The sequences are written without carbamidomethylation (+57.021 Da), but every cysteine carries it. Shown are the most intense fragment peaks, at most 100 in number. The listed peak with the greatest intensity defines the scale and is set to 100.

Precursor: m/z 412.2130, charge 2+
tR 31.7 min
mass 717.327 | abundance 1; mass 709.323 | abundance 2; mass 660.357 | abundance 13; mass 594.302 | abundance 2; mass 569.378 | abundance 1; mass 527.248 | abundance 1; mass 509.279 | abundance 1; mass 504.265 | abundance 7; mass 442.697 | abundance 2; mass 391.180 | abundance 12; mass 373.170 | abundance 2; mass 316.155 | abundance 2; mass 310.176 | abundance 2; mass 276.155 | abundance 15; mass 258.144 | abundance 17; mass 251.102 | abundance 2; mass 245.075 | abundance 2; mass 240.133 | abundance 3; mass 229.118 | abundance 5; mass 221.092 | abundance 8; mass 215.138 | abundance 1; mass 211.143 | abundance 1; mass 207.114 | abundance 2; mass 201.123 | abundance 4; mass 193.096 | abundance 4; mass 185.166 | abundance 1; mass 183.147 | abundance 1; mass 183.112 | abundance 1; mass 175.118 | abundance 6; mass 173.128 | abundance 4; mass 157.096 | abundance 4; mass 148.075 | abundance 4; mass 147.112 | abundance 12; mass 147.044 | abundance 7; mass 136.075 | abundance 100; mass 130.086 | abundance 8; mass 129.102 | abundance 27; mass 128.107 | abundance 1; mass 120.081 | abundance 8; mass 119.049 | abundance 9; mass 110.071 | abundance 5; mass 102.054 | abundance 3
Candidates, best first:
  YGVIDEK | 99%
Elemental formula: C37H58N8O13
Matched intensity: 78%
Backbone bonds with an ion: 6 of 6
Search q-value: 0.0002
Protein: Tetratricopeptide repeat protein (HMPREF9195_01420, A0AA87TEQ9)
Residues whose order the peaks leave open: none
Assignments: immonium E (102.054) | y1-H2O (129.102) | y1-NH3 (130.086) | immonium Y (136.075) | y1 (147.112) | internal GV (157.096) | a2 (193.096) | internal ID-CO (201.123) | b2 (221.092) | internal ID (229.118) | internal DE (245.075) | y2-H2O (258.144) | y2 (276.155) | y3-H2O (373.170) | y3 (391.180) | y4 (504.265) | y6 (660.357)

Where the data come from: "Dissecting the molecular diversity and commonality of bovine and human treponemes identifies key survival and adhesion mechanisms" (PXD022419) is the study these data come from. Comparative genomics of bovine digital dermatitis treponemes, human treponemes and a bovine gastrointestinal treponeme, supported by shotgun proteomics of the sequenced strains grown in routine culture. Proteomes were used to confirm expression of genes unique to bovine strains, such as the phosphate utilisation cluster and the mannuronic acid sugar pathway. Protease for the digest: trypsin. The instrument was Q Exactive.